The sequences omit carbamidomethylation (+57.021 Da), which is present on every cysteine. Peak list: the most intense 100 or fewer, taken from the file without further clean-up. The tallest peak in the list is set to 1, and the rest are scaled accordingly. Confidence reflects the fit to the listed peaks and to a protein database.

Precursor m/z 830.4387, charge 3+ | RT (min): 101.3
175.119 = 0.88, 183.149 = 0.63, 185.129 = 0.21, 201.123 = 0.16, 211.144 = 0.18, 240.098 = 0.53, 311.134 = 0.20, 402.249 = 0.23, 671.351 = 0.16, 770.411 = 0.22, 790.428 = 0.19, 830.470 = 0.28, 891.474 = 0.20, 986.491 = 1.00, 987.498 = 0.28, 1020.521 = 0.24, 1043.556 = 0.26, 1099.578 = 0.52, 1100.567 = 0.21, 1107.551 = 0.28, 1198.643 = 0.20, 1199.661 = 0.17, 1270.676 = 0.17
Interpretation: REGINTVSELVALSETQLM[Oxidation]NIR [0.99]
Modifications: oxidation on M19; Molecular formula: C104H181N31O37S; Calculated mass: 2488.2955 Da; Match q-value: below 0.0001; Observed mass: 2488.294 Da; Stretches of unproven order: R1-T6, S8-E9, A12-L13, Q17-M19, N20-I21
Peak assignments: 175.119 -> y1; 402.249 -> y3; 790.428 -> y6; 891.474 -> y7; 1020.521 -> y8; 1107.551 -> y9; 671.351 -> b6; 770.411 -> b7; 986.491 -> b9; 1099.578 -> b10; 1198.643 -> b11; 1043.556 -> y9-CH4SO; 185.129 -> int AL; 201.123 -> int TV; 987.498 -> b9 isotope

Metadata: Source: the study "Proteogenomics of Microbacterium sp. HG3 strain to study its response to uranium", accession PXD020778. organism=Microbacterium sp. Recorded for this sample: strain: HG3. Digestion of the proteins employed trypsin. Measurements were performed with Q Exactive HF as the instrument.